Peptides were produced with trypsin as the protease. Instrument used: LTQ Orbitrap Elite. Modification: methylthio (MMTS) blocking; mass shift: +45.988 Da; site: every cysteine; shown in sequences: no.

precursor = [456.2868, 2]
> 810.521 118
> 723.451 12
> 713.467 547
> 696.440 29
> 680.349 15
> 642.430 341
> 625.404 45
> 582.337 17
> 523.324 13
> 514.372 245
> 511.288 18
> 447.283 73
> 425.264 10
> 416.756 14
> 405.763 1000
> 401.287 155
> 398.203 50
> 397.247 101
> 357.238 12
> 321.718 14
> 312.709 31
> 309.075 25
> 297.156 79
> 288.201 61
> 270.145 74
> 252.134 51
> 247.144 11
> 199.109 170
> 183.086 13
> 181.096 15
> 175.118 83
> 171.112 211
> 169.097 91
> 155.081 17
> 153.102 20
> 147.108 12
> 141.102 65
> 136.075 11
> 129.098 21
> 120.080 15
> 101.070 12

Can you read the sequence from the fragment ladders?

The precursor ion at m/z 456.2868 carries charge 2+, so its neutral mass is 910.559 Da.

y series, C-terminal end first, starting from the mass of water plus a proton (19.018):
y1 175.118: +156.100 = R
y2 288.201: +113.083 = L/I
y3 401.287: +113.086 = L/I
y4 514.372: +113.085 = L/I
y5 642.430: +128.058 = Q
y6 713.467: +71.037 = A
y7 810.521: +97.054 = P
Remainder from the last y ion to MH+: 101.05 = T

Starting from a proton (1.007), the b series reads from the N-terminus:
b2 199.109: +198.102 = tentatively P + T, order unknown
b3 270.145: +71.036 = A
b4 398.203: +128.058 = Q
b5 511.288: +113.085 = L/I
Remaining mass between the last b ion and MH+ - H2O: 382.27 = residues left unassigned

The match is the peptide TPAQILLR. Its calculated mass is 910.560 Da. The mass differences alone cannot distinguish L from I.

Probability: 99%
Fragment ions: 101.070 -> Q immonium, 141.102 -> internal-PA-CO, 169.097 -> internal-PA, 171.112 -> a2, 175.118 -> y1, 181.096 -> b2-H2O, 199.109 -> b2, 252.134 -> b3-H2O, 270.145 -> b3, 288.201 -> y2, 297.156 -> internal-PAQ, 321.718 -> y5(2+), 357.238 -> y6(2+), 397.247 -> y7-NH3(2+), 398.203 -> b4, 401.287 -> y3, 405.763 -> y7(2+), 447.283 -> parent-H2O(2+), 511.288 -> b5, 514.372 -> y4, 523.324 -> internal-PAQIL, 625.404 -> y5-NH3, 642.430 -> y5, 696.440 -> y6-NH3, 713.467 -> y6, 810.521 -> y7